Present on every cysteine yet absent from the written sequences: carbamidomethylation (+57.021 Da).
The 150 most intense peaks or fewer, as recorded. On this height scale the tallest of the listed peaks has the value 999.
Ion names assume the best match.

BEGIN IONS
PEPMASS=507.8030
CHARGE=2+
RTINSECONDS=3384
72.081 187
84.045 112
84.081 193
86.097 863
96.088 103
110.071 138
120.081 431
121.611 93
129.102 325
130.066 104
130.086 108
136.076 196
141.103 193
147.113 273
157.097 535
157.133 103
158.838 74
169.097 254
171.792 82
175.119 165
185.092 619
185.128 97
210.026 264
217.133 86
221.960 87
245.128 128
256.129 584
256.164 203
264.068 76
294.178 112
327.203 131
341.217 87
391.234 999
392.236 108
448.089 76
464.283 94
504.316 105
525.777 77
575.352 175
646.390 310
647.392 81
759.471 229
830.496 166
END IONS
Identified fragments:
| m/z | ion |
|---|---|
| 391.234 | y3 |
| 86.097 | imm(L/I) |
| 185.092 | b2 |
| 256.129 | b3 |
| 157.097 | a2 |
| 120.081 | imm(F) |
| 129.102 | y1-18 |
| 646.390 | y6 |
| 147.113 | y1 |
| 169.097 | internal PA |
| 759.471 | y7 |
| 256.164 | internal ALA |
| 141.103 | internal PA-28 |
| 84.081 | imm(K-17) |
| 575.352 | y5 |
| 830.496 | y8 |
| 327.203 | internal ALAA |
| 245.128 | internal PF |
| 294.178 | y2 |
| 130.086 | y1-17 |
| 392.236 | y3 13C |
| 504.316 | y4 |
| 157.133 | internal AL-28 |
| 185.128 | internal AL |
| 464.283 | y9(2+) |
| 217.133 | internal PF-28 |
| 647.392 | y6 13C |
Peptide: SPALAALPFK [99%]
PTMs: none | Chemical formula: C49H79N11O12 | Error: +0.5 ppm | Backbone bonds with an ion: 9 of 9 | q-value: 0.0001 | Protein match: Ca3427-like PBP 2 domain-containing protein (ASPBRDRAFT_57050, A0A1L9UCF9)

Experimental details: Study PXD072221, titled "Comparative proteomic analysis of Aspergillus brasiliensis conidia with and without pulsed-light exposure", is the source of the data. The sample comes from Aspergillus brasiliensis CBS 101740. The sample: strain: CBS 101740; material: conidia; treatment: pulsed light; dose: 1.24 J/cm2. Digest: trypsin. MS instrument: Q Exactive HF.